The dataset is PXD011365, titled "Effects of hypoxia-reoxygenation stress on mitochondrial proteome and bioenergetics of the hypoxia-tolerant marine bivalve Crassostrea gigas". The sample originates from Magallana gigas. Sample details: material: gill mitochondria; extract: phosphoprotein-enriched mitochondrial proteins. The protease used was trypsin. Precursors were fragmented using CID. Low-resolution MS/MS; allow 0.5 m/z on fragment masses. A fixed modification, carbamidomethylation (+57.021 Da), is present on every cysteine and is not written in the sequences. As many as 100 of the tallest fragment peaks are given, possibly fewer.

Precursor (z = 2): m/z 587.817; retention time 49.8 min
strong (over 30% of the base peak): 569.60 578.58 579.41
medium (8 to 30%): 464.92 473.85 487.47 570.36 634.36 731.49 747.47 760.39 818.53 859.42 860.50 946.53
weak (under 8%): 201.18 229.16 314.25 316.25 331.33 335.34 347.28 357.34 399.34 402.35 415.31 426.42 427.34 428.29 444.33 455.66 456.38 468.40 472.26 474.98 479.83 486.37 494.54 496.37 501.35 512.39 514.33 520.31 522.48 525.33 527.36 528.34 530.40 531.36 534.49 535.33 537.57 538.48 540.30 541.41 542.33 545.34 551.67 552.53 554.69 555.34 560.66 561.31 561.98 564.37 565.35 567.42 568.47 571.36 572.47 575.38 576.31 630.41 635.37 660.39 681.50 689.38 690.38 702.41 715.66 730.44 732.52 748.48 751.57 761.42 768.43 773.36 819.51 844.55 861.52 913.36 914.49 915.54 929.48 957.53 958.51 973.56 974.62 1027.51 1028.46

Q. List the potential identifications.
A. LDQSTEVALAK - almost certain

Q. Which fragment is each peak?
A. 229.16 b2; 314.25 y3-NH3; 331.33 y3; 402.35 y4; 444.33 b4; 464.92 y9-H2O²⁺; 473.85 y9²⁺; 501.35 y5; 527.36 b5-H2O; 545.34 b5; 578.58 precursor-H2O²⁺; 630.41 y6; 731.49 y7; 732.52 y7 iso1; 773.36 b7; 818.53 y8; 819.51 y8 iso1; 844.55 b8; 946.53 y9; 957.53 b9